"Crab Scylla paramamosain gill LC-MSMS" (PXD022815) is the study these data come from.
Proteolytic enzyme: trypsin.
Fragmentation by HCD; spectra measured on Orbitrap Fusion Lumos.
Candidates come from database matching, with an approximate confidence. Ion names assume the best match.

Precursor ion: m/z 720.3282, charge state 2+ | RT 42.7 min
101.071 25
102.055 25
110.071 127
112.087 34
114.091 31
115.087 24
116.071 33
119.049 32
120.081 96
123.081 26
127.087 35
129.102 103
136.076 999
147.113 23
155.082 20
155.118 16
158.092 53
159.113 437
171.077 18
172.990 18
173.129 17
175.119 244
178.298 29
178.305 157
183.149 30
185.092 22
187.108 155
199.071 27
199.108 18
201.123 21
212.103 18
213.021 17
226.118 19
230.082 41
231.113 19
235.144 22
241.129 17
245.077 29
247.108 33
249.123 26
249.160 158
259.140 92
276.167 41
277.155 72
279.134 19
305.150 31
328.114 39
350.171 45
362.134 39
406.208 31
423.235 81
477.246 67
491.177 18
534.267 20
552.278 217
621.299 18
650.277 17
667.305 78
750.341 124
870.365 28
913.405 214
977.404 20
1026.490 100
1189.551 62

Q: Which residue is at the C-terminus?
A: Residue: arginine (R).

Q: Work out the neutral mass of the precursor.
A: 1438.642 Da, the result of (m/z minus 1.00728) times 2.

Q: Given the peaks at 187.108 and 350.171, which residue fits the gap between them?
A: Observed difference: 163.063. Matching residue: tyrosine (Y). Residue mass: 163.063.

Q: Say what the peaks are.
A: 136.08 Imm-Y | 159.11 a2 | 175.12 y1 | 552.28 y4 | 913.41 y7-CH4SO | 249.16 int YL-CO | 187.11 b2 | 750.34 y6-CH4SO | 1026.49 y8-CH4SO | 120.08 Imm-F | 259.14 y2-NH3 | 423.24 y3 | 667.31 y5 | 277.16 int YL | 1189.55 y9-CH4SO | 158.09 y1-NH3 | 350.17 b3 | 276.17 y2 | 112.09 Imm-R-NH3 | 406.21 y3-NH3 | 245.08 int DE | 870.37 b7-H2O | 249.12 int FT | 102.06 Imm-E | 534.27 y4-H2O | 977.40 y7 | 231.11 int FT-H2O | 650.28 y5-NH3

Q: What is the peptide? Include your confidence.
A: SVYLYM(+15.99)DEFTR, 99%

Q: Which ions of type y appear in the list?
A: y1, y2, y3, y4, y5 and y7.

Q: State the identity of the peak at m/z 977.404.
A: Identity of m/z 977.404: y7 - the last 7 residues (YMDEFTR), charge 1+.

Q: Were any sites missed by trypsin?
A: The peptide contains none.